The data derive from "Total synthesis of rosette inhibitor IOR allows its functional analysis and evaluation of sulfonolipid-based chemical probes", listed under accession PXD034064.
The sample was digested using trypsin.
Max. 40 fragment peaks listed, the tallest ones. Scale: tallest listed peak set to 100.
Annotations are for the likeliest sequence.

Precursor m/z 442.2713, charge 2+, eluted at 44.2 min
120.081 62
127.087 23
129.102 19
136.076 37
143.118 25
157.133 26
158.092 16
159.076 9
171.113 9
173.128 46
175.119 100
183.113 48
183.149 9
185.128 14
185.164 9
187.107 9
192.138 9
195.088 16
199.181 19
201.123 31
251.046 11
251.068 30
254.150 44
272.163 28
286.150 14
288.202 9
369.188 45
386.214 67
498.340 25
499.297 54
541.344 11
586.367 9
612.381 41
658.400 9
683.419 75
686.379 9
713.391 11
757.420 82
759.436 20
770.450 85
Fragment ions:
175.119 → y1
770.450 → y7
683.419 → y6
386.214 → y3
499.297 → y4
183.113 → b2-H2O
173.128 → a2
369.188 → y3-NH3
254.150 → b3-H2O
612.381 → y5
201.123 → b2
272.163 → b3
157.133 → internal AI-CO
158.092 → y1-NH3
185.128 → internal AI
159.076 → internal SA
Candidate: ISAIIPNR, probability 0.90; alternatively LSALLPNR, probability 0.10
Calculated monoisotopic mass: 882.5287 Da
Intensity explained: 60%
Bonds covered: 6 of 7
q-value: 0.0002
Observed mass: 882.528 Da
Residues the ladder does not order: P6-N7